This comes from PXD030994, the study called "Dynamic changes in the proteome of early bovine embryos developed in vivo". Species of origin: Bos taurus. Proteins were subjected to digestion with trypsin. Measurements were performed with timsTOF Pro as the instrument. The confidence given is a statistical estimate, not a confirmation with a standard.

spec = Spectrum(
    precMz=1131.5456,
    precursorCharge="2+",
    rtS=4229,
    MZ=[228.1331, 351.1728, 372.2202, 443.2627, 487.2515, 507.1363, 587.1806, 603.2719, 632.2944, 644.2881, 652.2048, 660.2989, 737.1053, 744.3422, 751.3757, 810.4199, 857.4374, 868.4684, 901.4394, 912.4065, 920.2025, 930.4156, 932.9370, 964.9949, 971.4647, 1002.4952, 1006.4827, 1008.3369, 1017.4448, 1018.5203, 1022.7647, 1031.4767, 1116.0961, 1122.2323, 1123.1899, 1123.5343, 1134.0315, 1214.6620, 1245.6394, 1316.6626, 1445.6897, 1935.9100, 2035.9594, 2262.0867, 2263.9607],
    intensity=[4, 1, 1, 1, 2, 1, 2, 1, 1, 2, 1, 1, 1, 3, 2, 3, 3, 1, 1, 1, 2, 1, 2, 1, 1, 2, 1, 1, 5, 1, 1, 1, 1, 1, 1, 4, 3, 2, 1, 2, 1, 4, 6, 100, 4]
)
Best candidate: NLVGSGSEIQFLSEAQDDPQK, probability 90%
Mods: none
Monoisotopic mass: 2261.0812 Da
Order not fixed by the main ion series: N1-L2, G4-E8, Q10-L12, E14-D17, P19-K21
Peak assignments: 228.1331 -> b2, 372.2202 -> y3, 487.2515 -> y4, 744.3422 -> b8, 751.3757 -> y13-NH3++, 857.4374 -> b9, 912.4065 -> y8-H2O, 930.4156 -> y8, 1017.4448 -> y9, 1245.6394 -> b12, 1935.9100 -> y18, 2262.0867 -> precursor